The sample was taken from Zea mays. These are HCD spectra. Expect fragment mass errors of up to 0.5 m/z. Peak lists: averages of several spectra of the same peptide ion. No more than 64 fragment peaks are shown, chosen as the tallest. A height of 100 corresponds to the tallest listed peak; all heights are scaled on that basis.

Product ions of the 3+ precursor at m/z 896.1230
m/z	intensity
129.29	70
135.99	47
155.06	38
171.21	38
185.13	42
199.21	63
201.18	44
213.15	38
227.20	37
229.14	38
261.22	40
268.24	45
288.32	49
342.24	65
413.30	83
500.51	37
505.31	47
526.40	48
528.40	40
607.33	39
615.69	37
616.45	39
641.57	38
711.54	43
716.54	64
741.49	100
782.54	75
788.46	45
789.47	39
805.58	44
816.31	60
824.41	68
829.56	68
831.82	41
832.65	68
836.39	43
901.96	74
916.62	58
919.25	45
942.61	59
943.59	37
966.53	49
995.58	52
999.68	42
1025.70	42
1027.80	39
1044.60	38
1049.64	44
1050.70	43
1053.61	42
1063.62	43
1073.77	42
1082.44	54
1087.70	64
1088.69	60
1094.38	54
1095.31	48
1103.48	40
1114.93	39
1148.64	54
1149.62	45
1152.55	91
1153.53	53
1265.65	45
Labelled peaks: imm. Y at 135.99, a2 at 171.21, b2 at 199.21, y3 at 261.22, a3 at 268.24, y5 at 505.31, y8 at 805.58, y21(2+) at 1094.38, y11 at 1148.64, y11 13C at 1149.62
Peptide matches:
1) VVPGFPPVYAIGPLMSQQNSVDEGGK (0.90)
Monoisotopic mass: 2685.3472 Da | Intensity explained: 15% | Backbone bonds with an ion: 6 of 25 | Order not fixed by the main ion series: P3-F5, P6-M15, S16-Q18, N19-V21, D22-E23, G24-K26